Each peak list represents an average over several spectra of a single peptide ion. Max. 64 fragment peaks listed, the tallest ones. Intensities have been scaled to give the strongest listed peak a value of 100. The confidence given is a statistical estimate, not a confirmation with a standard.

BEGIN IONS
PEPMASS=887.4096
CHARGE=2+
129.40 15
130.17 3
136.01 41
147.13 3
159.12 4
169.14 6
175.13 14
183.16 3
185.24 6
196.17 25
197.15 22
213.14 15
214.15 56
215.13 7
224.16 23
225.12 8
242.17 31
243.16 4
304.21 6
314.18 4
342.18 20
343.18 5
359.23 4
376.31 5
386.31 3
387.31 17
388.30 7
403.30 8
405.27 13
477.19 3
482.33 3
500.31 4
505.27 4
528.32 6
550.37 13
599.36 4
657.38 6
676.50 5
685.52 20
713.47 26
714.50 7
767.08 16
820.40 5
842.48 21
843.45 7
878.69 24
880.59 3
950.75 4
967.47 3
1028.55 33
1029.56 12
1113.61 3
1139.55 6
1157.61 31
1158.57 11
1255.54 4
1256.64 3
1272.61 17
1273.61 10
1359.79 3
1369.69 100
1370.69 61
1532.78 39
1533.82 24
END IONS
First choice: QIYPDEWEYFVER - 99%
Modifications: none; Formula: C84H112N18O25; Theoretical neutral mass: 1772.8046 Da; Matched intensity: 77%; Bonds covered: 11 of 12
Labelled peaks:
136.01: Imm-Y
159.12: Imm-W
175.13: y1
214.15: a2
224.16: b2-H2O
242.17: b2
304.21: y2
386.31: y3-NH3
387.31: b3-H2O
403.30: y3
405.27: b3
550.37: y4
599.36: b5-H2O
676.50: y10-H2O 2+
685.52: y10 2+
713.47: y5
714.50: y5 13C
767.08: y11 2+
842.48: y6
843.45: y6 13C
878.69: prec-H2O 2+
1028.55: y7
1029.56: y7 13C
1139.55: y8-H2O
1157.61: y8
1158.57: y8 13C
1255.54: y9-NH3
1256.64: y9-NH3 13C
1272.61: y9
1273.61: y9 13C
1369.69: y10
1370.69: y10 13C
1532.78: y11
1533.82: y11 13C

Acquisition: The origin of the sample is Zea mays. The method of fragmentation was HCD. Fragment tolerance: 0.5 m/z.